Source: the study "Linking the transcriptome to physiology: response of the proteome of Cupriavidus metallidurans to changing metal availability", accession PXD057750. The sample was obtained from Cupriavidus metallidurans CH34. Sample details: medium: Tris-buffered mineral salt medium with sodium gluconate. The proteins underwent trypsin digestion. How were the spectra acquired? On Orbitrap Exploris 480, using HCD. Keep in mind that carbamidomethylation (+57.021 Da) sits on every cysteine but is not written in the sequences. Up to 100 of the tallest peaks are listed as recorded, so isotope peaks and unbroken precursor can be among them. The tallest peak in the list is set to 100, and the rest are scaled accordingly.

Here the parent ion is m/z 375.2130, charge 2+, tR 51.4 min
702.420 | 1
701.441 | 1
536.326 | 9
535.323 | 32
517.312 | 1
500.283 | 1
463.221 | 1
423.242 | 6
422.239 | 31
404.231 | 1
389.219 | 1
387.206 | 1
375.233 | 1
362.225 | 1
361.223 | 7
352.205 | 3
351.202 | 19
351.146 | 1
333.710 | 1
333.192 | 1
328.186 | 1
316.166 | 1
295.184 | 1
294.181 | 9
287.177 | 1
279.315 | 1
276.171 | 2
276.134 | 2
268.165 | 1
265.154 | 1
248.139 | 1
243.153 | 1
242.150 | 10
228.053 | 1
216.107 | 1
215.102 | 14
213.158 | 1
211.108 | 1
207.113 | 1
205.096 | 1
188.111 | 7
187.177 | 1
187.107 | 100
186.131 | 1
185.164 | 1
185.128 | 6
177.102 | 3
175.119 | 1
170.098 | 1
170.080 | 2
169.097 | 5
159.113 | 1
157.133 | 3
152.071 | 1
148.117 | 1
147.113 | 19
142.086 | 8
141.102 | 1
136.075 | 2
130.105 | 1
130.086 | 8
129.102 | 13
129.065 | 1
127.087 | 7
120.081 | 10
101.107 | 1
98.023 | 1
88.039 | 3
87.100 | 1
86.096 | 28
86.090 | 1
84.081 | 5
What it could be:
* DVIAGFK (99%)
Precursor mass error: -0.7 ppm | Share of listed intensity explained: 88% | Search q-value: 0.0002 | From protein: ABC-type tungstate transport system, permease component (Rmet_0895, Q1LPZ5) | Residues: 136-142 | Organism: Cupriavidus metallidurans | Order not shown by the fragments: D1-V2
Peak assignments:
  147.113 y1+
  294.181 y2+
  351.202 y3+
  422.239 y4+
  535.323 y5+
  268.165 y5++
  215.102 b2+
  328.186 b3+
  129.102 y1-H2O+
  130.086 y1-NH3+
  276.171 y2-H2O+
  333.192 y3-H2O+
  404.231 y4-H2O+
  88.039 a1+
  187.107 a2+
  129.065 internal AG
  157.133 internal IA-CO
  177.102 internal GF-CO
  185.128 internal IA
  185.164 internal VI-CO
  205.096 internal GF
  213.158 internal VI
  242.150 internal IAG
  276.134 internal AGF
  389.219 internal IAGF
  84.081 immonium K-NH3
  86.096 immonium L/I
  101.107 immonium K
  120.081 immonium F
  87.100 immonium L/I iso1
  130.105 y1-H2O+ iso1
  148.117 y1+ iso1
  186.131 internal IA iso1
  188.111 a2+ iso1
  216.107 b2+ iso1
  243.153 internal IAG iso1
  295.184 y2+ iso1
  352.205 y3+ iso1
  423.242 y4+ iso1
  536.326 y5+ iso1